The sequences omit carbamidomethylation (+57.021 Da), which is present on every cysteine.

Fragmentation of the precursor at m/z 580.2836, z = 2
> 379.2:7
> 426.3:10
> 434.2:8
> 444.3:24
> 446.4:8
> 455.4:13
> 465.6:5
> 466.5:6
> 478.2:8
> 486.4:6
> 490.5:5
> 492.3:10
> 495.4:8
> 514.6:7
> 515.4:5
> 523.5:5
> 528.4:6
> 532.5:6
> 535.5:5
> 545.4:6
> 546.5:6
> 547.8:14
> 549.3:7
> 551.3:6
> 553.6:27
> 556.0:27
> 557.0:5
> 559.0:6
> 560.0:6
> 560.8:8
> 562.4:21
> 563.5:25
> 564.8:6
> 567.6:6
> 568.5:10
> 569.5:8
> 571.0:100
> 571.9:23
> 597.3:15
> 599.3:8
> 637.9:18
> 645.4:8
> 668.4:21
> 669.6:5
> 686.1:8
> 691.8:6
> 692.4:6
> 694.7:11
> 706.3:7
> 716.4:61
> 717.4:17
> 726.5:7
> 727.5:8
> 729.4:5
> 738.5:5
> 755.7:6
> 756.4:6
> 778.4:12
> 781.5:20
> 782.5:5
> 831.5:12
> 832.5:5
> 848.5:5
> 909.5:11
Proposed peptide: SYQLAYDTAK (0.99)
Chemical formula: C52H78N12O18 | Theoretical neutral mass: 1158.5557 Da | Matched intensity: 33% | Cleavages seen: 5 of 9 | Observed mass: 1158.553 Da | Order not fixed by the main ion series: S1-Y2, D7-K10
Ions assigned:
> 379.2:7 b3+
> 426.3:10 ?
> 434.2:8 y4+
> 444.3:24 ?
> 446.4:8 ?
> 455.4:13 y8++
> 465.6:5 ?
> 466.5:6 ?
> 478.2:8 ?
> 486.4:6 ?
> 490.5:5 ?
> 492.3:10 b4+
> 495.4:8 ?
> 514.6:7 ?
> 515.4:5 ?
> 523.5:5 ?
> 528.4:6 ?
> 532.5:6 ?
> 535.5:5 ?
> 545.4:6 b5-H2O+
> 546.5:6 ?
> 547.8:14 ?
> 549.3:7 ?
> 551.3:6 ?
> 553.6:27 ?
> 556.0:27 ?
> 557.0:5 ?
> 559.0:6 ?
> 560.0:6 ?
> 560.8:8 ?
> 562.4:21 ?
> 563.5:25 b5+
> 564.8:6 ?
> 567.6:6 ?
> 568.5:10 ?
> 569.5:8 ?
> 571.0:100 parent-H2O++
> 571.9:23 ?
> 597.3:15 y5+
> 599.3:8 ?
> 637.9:18 ?
> 645.4:8 ?
> 668.4:21 y6+
> 669.6:5 y6+ iso1
> 686.1:8 ?
> 691.8:6 ?
> 692.4:6 ?
> 694.7:11 ?
> 706.3:7 ?
> 716.4:61 ?
> 717.4:17 ?
> 726.5:7 b6+
> 727.5:8 ?
> 729.4:5 ?
> 738.5:5 ?
> 755.7:6 ?
> 756.4:6 ?
> 778.4:12 ?
> 781.5:20 y7+
> 782.5:5 y7+ iso1
> 831.5:12 ?
> 832.5:5 ?
> 848.5:5 ?
> 909.5:11 y8+

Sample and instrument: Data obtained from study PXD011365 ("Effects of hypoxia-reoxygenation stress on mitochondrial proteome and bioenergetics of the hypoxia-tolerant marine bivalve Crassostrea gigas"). The analysed material came from Magallana gigas. The sample: material: gill mitochondria; extract: phosphoprotein-enriched mitochondrial proteins. Proteins were digested with trypsin. Low-resolution MS/MS; allow 0.5 m/z on fragment masses.